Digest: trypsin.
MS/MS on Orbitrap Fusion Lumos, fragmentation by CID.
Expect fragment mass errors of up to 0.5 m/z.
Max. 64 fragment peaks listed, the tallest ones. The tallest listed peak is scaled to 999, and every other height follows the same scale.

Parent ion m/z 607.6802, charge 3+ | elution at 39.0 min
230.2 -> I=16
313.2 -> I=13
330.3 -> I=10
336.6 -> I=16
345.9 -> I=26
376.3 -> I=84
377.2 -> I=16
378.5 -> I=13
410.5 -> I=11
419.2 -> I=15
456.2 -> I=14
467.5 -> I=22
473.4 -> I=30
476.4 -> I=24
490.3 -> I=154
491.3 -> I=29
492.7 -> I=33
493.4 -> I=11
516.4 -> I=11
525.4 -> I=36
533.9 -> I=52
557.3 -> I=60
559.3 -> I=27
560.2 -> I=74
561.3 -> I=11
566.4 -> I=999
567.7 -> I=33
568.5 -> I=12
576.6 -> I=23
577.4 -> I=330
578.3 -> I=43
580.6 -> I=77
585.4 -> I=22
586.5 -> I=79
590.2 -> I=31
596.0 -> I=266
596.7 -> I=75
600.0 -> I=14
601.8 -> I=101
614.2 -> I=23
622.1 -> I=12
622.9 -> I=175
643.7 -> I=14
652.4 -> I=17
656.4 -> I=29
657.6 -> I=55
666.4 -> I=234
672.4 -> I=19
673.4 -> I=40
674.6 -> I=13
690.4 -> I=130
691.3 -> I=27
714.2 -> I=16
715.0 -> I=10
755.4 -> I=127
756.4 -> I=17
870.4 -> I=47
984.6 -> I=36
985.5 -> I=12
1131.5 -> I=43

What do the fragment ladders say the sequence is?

The precursor sits at m/z 607.6802 with charge 3+, so the neutral mass is 1820.019 Da.

y ladder from the C-terminus, baseline water + proton = 19.018:
y1 376.3: +357.3 = K(+229.16)
y2 490.3: +114.0 = N
y3 577.4: +87.1 = S
y4 690.4: +113.0 = L/I
MH+ minus the last y ion: 1130.6 = a gap of unknown composition

Reading from the N-terminal end, the b series starts at a proton (1.007):
b? 585.4: +584.4 = a gap of unknown composition
b? 656.4: +71.0 = A
b? 755.4: +99.0 = V
b? 870.4: +115.0 = D
b? 984.6: +114.2 = N
b? 1131.5: +146.9 = perhaps F, or M(+15.99)

Reading, N- to C-terminus: (584.4 Da)AVDN(146.9 Da)LSNK[TMT6plex] (unresolved stretches are given as masses). Mass does not tell L from I, so L stands for either.

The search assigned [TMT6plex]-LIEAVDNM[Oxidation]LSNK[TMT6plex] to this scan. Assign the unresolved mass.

Gap 584.4 -> [TMT6plex]-LIE (584.374)
Gap 146.9 -> M[Oxidation] (147.035)
Its calculated mass is 1820.012 Da, and the precursor gives 1820.019.

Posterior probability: 99%
Assignments: y4++ at 345.9, y1 at 376.3, y1 isotope at 377.2, y2-NH3 at 473.4, y6++ at 476.4, y2 at 490.3, y2 isotope at 491.3, b7++ at 492.7, y7++ at 533.9, y3-H2O at 559.3, y3-NH3 at 560.2, y3-NH3 isotope at 561.3, b8++ at 566.4, y3 at 577.4, y3 isotope at 578.3, b3 at 585.4, parent-H2O+++ at 601.8, b9++ at 622.9, b4 at 656.4, b10++ at 666.4, y4-NH3 at 673.4, y4-NH3 isotope at 674.6, y4 at 690.4, y4 isotope at 691.3, b5 at 755.4, b5 isotope at 756.4, b6 at 870.4, b7 at 984.6, b7 isotope at 985.5, b8 at 1131.5